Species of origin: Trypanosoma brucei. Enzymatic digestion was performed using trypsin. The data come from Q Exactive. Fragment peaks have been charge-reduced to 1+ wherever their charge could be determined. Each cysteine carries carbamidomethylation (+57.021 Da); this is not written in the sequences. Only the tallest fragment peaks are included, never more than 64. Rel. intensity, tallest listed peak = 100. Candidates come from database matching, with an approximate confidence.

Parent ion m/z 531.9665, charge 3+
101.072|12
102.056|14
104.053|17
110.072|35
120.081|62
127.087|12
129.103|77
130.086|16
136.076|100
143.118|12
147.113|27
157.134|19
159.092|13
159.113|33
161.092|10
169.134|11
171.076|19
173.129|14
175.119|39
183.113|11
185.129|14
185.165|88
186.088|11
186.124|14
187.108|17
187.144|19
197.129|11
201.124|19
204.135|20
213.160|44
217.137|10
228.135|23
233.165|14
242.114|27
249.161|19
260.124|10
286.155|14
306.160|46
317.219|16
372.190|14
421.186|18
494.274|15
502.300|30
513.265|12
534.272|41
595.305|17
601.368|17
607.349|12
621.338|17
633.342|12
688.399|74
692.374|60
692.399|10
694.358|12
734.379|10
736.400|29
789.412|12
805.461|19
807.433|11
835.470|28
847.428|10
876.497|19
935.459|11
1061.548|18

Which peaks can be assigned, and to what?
[(129.103, "y1-H2O"), (130.086, "y1-NH3"), (136.076, "immonium Y"), (147.113, "y1"), (159.113, "y3²⁺"), (186.124, "y2-H2O"), (187.108, "y2-NH3"), (204.135, "y2"), (249.161, "a2"), (317.219, "y3"), (372.190, "internal SVNA"), (502.300, "y5"), (595.305, "b11-NH3²⁺"), (601.368, "y6"), (688.399, "y7"), (789.412, "b7-H2O"), (807.433, "b7")]

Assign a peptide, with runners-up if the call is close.
YLKDSLSVSVNALGK
Match confidence: 99%